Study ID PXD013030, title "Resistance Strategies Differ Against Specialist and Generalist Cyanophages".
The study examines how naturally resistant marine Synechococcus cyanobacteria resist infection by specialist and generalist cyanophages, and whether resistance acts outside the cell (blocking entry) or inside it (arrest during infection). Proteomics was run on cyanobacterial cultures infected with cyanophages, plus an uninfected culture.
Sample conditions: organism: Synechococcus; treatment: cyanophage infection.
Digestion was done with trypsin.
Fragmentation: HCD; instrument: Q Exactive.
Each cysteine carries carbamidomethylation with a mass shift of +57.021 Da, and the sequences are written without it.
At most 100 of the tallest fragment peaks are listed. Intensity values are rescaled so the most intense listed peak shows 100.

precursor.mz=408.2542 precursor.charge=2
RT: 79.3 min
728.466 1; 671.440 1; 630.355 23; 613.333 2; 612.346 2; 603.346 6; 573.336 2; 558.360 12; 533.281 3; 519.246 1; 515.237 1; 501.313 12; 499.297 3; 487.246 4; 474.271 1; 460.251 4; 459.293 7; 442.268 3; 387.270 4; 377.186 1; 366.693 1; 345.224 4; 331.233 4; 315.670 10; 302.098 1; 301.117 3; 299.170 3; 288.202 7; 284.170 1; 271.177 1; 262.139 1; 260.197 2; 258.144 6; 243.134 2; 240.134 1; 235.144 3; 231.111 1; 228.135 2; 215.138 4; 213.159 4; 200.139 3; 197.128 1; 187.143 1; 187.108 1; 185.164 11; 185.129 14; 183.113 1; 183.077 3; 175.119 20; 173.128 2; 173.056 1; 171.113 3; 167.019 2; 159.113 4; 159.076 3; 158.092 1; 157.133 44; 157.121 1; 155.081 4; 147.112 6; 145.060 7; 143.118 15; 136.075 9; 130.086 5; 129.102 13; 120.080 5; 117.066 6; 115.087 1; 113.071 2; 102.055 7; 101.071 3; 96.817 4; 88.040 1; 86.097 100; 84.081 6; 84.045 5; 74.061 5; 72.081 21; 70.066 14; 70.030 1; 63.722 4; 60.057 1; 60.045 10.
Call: SGLVQALK
Confidence in the match: secure, 98%
Also possible: none
Modified residues: none; Backbone bonds with an ion: 7 of 7; Observed mass: 814.494 Da; Order taken from the database: none
Fragment annotation:
- Imm-L/I, 86.097
- Imm-V, 72.081
- y1-18, 129.102
- y5, 558.360
- a1, 60.045
- y4, 459.293
- b2, 145.060
- y1, 147.112
- b3, 258.144
- Imm-K-17, 84.081
- a2, 117.066
- y1-17, 130.086
- Imm-Q-17, 84.045
- y3, 331.233
- internal-VQA, 299.170
- Imm-Q, 101.071
- y4-17, 442.268
- y2, 260.197
- y7, 728.466
- b3-18, 240.134
- y6, 671.440